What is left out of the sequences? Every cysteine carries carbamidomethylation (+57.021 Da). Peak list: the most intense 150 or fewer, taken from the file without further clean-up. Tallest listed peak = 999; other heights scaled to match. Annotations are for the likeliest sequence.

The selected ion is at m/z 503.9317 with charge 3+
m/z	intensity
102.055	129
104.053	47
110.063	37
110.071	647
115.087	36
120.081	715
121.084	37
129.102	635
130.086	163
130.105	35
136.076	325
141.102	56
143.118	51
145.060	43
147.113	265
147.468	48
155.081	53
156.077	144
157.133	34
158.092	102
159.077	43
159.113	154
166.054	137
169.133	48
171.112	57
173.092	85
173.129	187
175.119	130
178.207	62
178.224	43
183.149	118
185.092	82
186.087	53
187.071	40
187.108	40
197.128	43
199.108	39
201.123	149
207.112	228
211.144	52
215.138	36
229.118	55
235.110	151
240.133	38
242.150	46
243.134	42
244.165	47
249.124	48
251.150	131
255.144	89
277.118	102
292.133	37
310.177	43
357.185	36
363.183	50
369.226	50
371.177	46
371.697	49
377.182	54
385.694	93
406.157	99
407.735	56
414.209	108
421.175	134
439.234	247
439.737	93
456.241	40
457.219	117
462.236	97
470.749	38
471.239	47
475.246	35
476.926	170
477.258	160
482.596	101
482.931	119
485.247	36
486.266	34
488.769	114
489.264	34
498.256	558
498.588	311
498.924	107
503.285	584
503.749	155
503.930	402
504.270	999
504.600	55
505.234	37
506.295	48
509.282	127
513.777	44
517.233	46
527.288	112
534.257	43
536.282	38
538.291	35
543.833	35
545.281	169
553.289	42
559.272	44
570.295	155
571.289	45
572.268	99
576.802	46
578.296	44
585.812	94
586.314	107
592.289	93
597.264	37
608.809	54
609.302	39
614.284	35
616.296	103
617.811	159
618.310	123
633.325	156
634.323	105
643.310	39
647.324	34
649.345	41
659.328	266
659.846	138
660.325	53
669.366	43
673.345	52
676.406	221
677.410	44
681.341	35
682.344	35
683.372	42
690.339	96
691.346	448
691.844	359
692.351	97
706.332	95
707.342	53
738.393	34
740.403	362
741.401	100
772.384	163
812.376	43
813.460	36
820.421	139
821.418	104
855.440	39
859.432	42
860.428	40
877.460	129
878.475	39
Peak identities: 147.11 is y1, 310.18 is y2, 570.30 is y4, 683.37 is y5, 740.40 is y6, 877.46 is y7, 439.23 is y7 2+, 488.77 is y8 2+, 553.29 is y9 2+, 617.81 is y10 2+, 691.35 is y11 2+, 534.26 is b4, 633.33 is b5, 385.69 is b6 2+, 414.21 is b7 2+, 470.75 is b8 2+, 527.29 is b9 2+, 682.34 is b11 2+, 129.10 is y1-H2O, 130.09 is y1-NH3, 506.30 is y4-CH4SO, 676.41 is y6-CH4SO, 813.46 is y7-CH4SO, 585.81 is y10-CH4SO 2+, 608.81 is y10-H2O 2+, 609.30 is y10-NH3 2+, 517.23 is b4-NH3, 616.30 is b5-NH3, 377.18 is b6-NH3 2+, 462.24 is b8-NH3 2+, 592.29 is b10-NH3 2+, 482.60 is prec-CH4SO 3+, 498.26 is prec-NH3 3+, 503.93 is prec 3+, 143.12 is int. GI-CO, 171.11 is int. GI, 201.12 is int. EV-CO, 229.12 is int. EV, 249.12 is int. FE-CO, 277.12 is int. FE, 406.16 is int. FEE, 505.23 is int. FEEV, 102.06 is imm. E, 104.05 is imm. M, 110.07 is imm. H, 120.08 is imm. F, 136.08 is imm. Y, 121.08 is imm. F 13C, 130.11 is y1-H2O 13C, 439.74 is y7 2+ 13C, 482.93 is prec-CH4SO 3+ 13C, 489.26 is y8 2+ 13C, 498.59 is prec-NH3 3+ 13C, 498.92 is prec-NH3 3+ 13C2, 571.29 is y4 13C, 586.31 is y10-CH4SO 2+ 13C, 618.31 is y10 2+ 13C, 634.32 is b5 13C, 677.41 is y6-CH4SO 13C, 691.84 is y11 2+ 13C, 692.35 is y11 2+ 13C2, 741.40 is y6 13C, 878.48 is y7 13C
ID: KFEEVHGILM(+15.99)YK
Certainty: 99%
Mods: oxidation on M10 | Elemental formula: C70H108N16O19S | Monoisotopic mass: 1508.7697 Da | Precursor error: +2.3 ppm | Explained intensity: 55% | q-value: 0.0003 | Peptide ends: one end was not made by the enzyme

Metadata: The sample: run type: standard; material: synthetic tryptic peptide pool. Acquired on Orbitrap Fusion ETD with HCD. Origin: chemical peptide synthesis.